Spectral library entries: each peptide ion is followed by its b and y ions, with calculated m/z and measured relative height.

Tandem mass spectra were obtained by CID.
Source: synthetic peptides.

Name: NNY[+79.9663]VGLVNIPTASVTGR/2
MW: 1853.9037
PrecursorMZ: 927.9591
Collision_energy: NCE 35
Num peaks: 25
333.188 2 y3+
432.257 2 y4+
472.123 10 b3+
519.289 8 y5+
571.191 10 b4+
590.326 2 y6+
628.213 3 b5+
691.373 2 y7+
692.401 2 y14++
741.297 10 b6+
788.426 100 y8+
813.916 3 y15++
840.365 21 b7+
870.938 3 y16++
901.510 16 y9+
954.408 5 b8+
1015.553 53 y10+
1067.492 50 b9+
1114.621 30 y11+
1227.706 6 y12+
1284.727 33 y13+
1336.630 5 b12+
1383.795 13 y14+
1423.662 1 b13+
1522.730 2 b14+

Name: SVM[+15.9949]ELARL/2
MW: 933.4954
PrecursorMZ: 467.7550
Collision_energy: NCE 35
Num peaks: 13
187.108 10 b2+
288.203 13 y2+
334.143 5 b3+
359.240 23 y3+
374.705 100 y6++
402.208 51 b7++
424.239 4 y7++
472.324 6 y4+
576.270 8 b5+
601.367 20 y5+
647.307 5 b6+
748.402 42 y6+
803.408 7 b7+

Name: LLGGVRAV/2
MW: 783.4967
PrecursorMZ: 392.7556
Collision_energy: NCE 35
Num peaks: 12
227.175 59 b2+
284.197 3 b3+
334.216 4 b7++
336.214 2 y7++
341.218 2 b4+
345.224 6 y3+
440.287 3 b5+
444.293 2 y4+
501.314 3 y5+
558.336 100 y6+
667.425 1 b7+
671.420 3 y7+

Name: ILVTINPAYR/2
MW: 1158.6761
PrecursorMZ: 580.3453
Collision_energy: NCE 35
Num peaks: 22
175.119 5 y1+
227.175 42 b2+
310.661 1 y5++
326.244 18 b3+
338.182 4 y2+
367.203 2 y6++
409.219 14 y3+
417.727 5 y7++
427.292 26 b4+
467.261 39 y8++
506.272 40 y4+
523.803 18 y9++
540.376 44 b5+
620.315 87 y5+
654.419 15 b6+
733.399 40 y6+
751.471 2 b7+
822.508 2 b8+
834.447 93 y7+
933.515 100 y8+
985.572 4 b9+
1046.599 3 y9+

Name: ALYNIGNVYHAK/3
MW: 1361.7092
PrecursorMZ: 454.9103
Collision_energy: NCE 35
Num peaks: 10
185.128 40 b2+
508.270 23 y9++
575.319 2 b5+
589.801 100 y10++
617.341 4 y5+
646.343 15 y11++
731.383 4 y6+
746.383 2 b7+
788.405 11 y7+
901.489 4 y8+

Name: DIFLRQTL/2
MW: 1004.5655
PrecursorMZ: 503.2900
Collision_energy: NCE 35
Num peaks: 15
229.118 26 b2+
233.150 7 y2+
361.208 5 y3+
376.187 21 b3+
387.219 1 b6++
389.235 49 y6++
437.743 39 b7++
445.777 5 y7++
489.271 15 b4+
517.309 27 y4+
630.393 33 y5+
645.372 10 b5+
773.430 14 b6+
777.462 100 y6+
874.478 24 b7+